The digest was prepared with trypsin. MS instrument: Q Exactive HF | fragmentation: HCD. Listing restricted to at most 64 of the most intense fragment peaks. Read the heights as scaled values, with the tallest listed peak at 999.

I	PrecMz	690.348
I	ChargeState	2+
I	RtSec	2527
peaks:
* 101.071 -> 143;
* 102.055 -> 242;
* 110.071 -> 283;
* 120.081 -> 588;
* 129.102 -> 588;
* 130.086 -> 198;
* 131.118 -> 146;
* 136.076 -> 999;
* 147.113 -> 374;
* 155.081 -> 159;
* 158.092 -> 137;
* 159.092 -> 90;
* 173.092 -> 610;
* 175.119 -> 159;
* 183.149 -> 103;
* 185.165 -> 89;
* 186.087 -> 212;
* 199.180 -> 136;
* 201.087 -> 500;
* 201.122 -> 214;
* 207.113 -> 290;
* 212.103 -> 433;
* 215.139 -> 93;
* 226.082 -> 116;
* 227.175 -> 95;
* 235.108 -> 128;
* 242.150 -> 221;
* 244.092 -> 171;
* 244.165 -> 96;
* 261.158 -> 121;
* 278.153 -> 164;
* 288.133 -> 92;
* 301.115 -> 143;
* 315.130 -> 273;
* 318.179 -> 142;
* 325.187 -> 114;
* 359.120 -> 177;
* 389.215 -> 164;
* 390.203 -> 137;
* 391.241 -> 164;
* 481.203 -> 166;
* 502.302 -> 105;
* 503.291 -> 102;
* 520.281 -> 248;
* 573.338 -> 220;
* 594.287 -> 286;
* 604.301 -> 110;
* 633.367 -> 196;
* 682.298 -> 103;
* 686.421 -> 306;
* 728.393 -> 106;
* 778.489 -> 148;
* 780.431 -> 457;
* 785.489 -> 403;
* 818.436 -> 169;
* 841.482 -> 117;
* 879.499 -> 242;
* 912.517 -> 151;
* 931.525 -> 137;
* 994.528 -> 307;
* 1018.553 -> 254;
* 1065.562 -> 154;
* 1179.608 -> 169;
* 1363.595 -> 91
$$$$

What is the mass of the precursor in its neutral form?
The calculation (m/z − 1.00728) × 2 returns 1378.681 Da.

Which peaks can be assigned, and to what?
173.092 -> a2, 120.081 -> Imm-F, 129.102 -> y1-18, 201.087 -> b2, 780.431 -> y6, 147.113 -> y1, 994.528 -> y8, 315.130 -> b3, 520.281 -> y4, 102.055 -> Imm-E, 879.499 -> y7, 130.086 -> y1-17, 633.367 -> y5, 1179.608 -> y10, 278.153 -> y2, 391.241 -> y3, 1065.562 -> y9, 301.115 -> NAD internal, 390.203 -> FIE internal

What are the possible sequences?
AENADVFIELMK
Posterior probability: 99%
Close rivals: none in contention

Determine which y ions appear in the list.
y1, y2, y3, y4, y5, y6, y7, y8, y9 and y10.

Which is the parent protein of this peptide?
Uncharacterized protein (pdam_00012808, A0A3M6T7X9, Pocillopora damicornis), residues 258 to 269; it is shared, with other genes numbering 1.

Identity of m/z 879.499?
Identity of m/z 879.499: y7 - the last 7 residues (VFIELMK), charge 1+.